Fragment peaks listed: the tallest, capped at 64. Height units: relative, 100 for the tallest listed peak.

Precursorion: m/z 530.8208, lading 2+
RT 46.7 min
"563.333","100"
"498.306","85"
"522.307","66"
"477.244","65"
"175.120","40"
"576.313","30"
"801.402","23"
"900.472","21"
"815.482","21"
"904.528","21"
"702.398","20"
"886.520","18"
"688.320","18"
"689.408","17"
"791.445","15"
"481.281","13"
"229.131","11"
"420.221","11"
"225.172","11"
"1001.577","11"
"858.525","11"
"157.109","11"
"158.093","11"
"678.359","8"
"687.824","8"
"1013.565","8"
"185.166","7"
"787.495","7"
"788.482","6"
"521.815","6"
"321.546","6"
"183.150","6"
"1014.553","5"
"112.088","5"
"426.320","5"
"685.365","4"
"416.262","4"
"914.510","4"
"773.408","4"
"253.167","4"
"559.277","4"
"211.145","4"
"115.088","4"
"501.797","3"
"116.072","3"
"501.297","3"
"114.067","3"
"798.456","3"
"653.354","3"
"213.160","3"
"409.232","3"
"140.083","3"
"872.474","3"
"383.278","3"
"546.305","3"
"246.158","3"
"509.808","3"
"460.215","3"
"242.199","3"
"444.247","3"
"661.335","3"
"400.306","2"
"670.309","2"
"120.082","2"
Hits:
1. RILDFGLAR: 99%
Mods: none
Chemical formula: C48H81N15O12
Explained intensity: 60%
Protein's organism: Homo sapiens
Neutral mass: 1059.627 Da
Residues the ladder does not order: none
Fragment annotation:
y_1+ 175.120
y_2+ 246.158
y_4+ 416.262
y_5+ 563.333
y_6+ 678.359
y_7+ 791.445
y_8+ 904.528
b_3+ 383.278
b_4+ 498.306
b_6+ 702.398
b_7+ 815.482
b_8+ 886.520
y_1-H2O+ 157.109
y_1-NH3+ 158.093
y_2-NH3+ 229.131
y_5-NH3+ 546.305
y_6-NH3+ 661.335
b_2-NH3+ 253.167
b_4-NH3+ 481.281
b_6-NH3+ 685.365
b_7-NH3+ 798.456
a_2+ 242.199
a_8+ 858.525
p-H2O++ 521.815
p-NH3++ 522.307
immonium R-NH3 112.088
immonium F 120.082

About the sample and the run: The sample originates from Homo sapiens. Spectra were acquired by HCD fragmentation.